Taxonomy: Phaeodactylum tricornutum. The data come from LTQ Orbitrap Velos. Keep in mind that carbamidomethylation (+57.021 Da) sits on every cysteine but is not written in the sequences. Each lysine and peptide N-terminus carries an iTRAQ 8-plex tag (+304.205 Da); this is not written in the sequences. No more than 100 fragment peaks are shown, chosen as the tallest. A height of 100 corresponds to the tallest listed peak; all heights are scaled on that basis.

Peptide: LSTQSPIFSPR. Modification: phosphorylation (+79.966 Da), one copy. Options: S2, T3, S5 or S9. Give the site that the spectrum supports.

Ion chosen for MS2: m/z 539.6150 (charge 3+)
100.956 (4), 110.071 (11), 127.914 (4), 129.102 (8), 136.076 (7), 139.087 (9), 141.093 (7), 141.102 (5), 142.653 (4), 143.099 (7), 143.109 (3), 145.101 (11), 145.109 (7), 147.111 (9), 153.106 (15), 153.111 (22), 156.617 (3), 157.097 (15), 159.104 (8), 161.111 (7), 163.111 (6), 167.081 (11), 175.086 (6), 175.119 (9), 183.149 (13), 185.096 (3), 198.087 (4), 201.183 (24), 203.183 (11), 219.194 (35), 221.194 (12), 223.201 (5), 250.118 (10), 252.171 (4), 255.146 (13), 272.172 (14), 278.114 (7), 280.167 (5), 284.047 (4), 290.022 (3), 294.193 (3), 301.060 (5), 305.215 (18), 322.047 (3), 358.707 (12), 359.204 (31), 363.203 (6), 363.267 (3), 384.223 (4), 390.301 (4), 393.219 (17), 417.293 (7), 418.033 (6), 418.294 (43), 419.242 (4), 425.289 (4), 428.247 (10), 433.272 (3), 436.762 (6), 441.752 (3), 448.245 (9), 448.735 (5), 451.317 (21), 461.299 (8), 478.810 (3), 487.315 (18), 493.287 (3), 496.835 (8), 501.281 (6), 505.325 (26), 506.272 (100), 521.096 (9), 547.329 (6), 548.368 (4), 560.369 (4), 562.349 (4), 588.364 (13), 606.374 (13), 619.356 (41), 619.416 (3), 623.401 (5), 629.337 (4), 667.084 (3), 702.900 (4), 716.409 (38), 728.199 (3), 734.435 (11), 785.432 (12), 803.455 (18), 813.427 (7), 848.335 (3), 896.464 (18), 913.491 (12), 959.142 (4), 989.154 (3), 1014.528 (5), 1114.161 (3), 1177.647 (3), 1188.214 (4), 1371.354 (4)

The site that agrees with b3 at 606.374 and b4 at 734.435 is S5 and not T3. What is seen for b2 at 505.325, b3 at 606.374 and b4 at 734.435 fits S5 and does not fit S2. Placement on S5 fits y3 at 359.204, y4 at 506.272 and y5 at 619.356; placement on S9 does not. Site: S5. Peptide: LSTQS(ph)PIFSPR.

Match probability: 99%
Peak labels: y1 175.119 | y2 272.172 | y3 359.204 | y4 506.272 | y5 619.356 | y6 716.409 | y6++ 358.707 | b1 418.294 | b2 505.325 | b3 606.374 | b4 734.435 | y2-NH3 255.146 | y7-H3PO4 785.432 | y7-H3PO4++ 393.219 | y8-H3PO4 913.491 | y9-H3PO4 1014.528 | b2-H2O 487.315 | b3-H2O 588.364 | b5-H3PO4 803.455 | a1 390.301 | internal-SP-CO 157.097 | internal-SP-H2O 167.081 | internal-SP 185.096 | cleaved tag 305.215